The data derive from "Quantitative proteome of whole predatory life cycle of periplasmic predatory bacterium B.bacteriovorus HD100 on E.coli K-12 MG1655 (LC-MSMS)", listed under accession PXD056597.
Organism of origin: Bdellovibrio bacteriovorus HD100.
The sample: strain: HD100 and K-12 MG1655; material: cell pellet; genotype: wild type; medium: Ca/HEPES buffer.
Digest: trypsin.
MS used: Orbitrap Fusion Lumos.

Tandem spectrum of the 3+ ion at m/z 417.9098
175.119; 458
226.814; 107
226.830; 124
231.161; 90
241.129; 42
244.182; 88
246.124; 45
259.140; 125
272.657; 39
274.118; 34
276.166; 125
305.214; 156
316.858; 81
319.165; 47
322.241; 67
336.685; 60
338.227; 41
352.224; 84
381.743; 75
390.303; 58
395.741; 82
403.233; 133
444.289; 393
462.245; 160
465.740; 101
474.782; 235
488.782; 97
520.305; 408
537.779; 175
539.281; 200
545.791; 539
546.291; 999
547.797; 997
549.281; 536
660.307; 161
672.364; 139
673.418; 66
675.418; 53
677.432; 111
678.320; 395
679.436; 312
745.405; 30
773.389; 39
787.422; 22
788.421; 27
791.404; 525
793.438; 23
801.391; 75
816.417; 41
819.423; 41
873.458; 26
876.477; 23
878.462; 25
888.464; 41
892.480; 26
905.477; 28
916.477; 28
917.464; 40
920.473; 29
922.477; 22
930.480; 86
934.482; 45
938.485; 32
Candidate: [TMTpro]-RIESWTR
Est. probability: 0.99
Other candidates: nothing close
Modifications: a TMTpro tag on the N-terminus
Molecular formula: C49[13C]7H91N15[15N]2O15
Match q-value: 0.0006
Protein: Uncharacterized protein (Bd1797, Q6MM47)
Protein positions: 209-215
Measured neutral mass: 1250.708 Da
Fragment matches:
175.119; 458 [y1]
226.814; 107 [none]
226.830; 124 [none]
231.161; 90 [b1^2]
241.129; 42 [none]
244.182; 88 [none]
246.124; 45 [none]
259.140; 125 [y2-NH3]
272.657; 39 [none]
274.118; 34 [none]
276.166; 125 [y2]
305.214; 156 [whole tag]
316.858; 81 [none]
319.165; 47 [none]
322.241; 67 [none]
336.685; 60 [none]
338.227; 41 [none]
352.224; 84 [b3^2]
381.743; 75 [none]
390.303; 58 [none]
395.741; 82 [b4^2]
403.233; 133 [none]
444.289; 393 [none]
462.245; 160 [y3]
465.740; 101 [none]
474.782; 235 [none]
488.782; 97 [b5^2]
520.305; 408 [none]
537.779; 175 [none]
539.281; 200 [none]
545.791; 539 [none]
546.291; 999 [none]
547.797; 997 [none]
549.281; 536 [y4]
660.307; 161 [y5-H2O]
672.364; 139 [none]
673.418; 66 [none]
675.418; 53 [none]
677.432; 111 [none]
678.320; 395 [y5]
679.436; 312 [none]
745.405; 30 [none]
773.389; 39 [y6-H2O]
787.422; 22 [none]
788.421; 27 [none]
791.404; 525 [y6]
793.438; 23 [none]
801.391; 75 [none]
816.417; 41 [none]
819.423; 41 [none]
873.458; 26 [none]
876.477; 23 [none]
878.462; 25 [none]
888.464; 41 [none]
892.480; 26 [none]
905.477; 28 [none]
916.477; 28 [none]
917.464; 40 [none]
920.473; 29 [none]
922.477; 22 [none]
930.480; 86 [none]
934.482; 45 [none]
938.485; 32 [none]